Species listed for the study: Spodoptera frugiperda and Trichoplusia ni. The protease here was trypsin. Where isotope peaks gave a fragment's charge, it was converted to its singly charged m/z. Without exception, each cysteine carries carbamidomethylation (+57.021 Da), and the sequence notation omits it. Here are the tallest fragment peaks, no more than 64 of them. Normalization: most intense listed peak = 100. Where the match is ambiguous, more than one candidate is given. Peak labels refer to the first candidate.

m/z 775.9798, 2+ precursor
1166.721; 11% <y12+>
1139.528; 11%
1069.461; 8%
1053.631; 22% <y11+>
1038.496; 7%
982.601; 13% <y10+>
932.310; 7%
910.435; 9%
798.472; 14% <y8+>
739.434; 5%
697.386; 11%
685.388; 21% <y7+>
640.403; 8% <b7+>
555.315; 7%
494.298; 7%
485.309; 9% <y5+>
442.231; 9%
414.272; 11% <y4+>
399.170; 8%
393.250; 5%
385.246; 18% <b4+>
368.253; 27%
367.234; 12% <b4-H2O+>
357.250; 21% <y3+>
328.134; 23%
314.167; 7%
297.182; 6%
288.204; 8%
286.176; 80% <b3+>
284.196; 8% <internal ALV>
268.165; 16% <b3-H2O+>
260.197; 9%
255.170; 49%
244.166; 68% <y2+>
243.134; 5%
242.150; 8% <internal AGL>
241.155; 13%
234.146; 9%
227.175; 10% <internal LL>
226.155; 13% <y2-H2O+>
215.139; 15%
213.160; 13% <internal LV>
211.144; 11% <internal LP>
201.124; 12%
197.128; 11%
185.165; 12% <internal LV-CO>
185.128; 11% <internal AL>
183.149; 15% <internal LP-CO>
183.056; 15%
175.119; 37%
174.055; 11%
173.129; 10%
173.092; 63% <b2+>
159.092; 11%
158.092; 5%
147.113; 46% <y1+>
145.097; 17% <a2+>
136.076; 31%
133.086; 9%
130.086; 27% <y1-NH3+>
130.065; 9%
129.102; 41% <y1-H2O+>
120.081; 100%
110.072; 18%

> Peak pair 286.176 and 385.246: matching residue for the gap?
Gap 99.070: valine (V), residue mass 99.068.

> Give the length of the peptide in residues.
Residue count: 16.

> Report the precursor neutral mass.
With 1.00728 as the proton mass, (m/z − 1.00728) × 2 = 1549.945 Da.

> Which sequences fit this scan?
TALVLAALLAEAGLPK
Probability correct: 99%

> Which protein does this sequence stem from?
SFRICE_015281 (SFRICE_015281, A0A2H1VZJ0, Spodoptera frugiperda), residues 187 to 202; number of other genes with the same peptide: 3.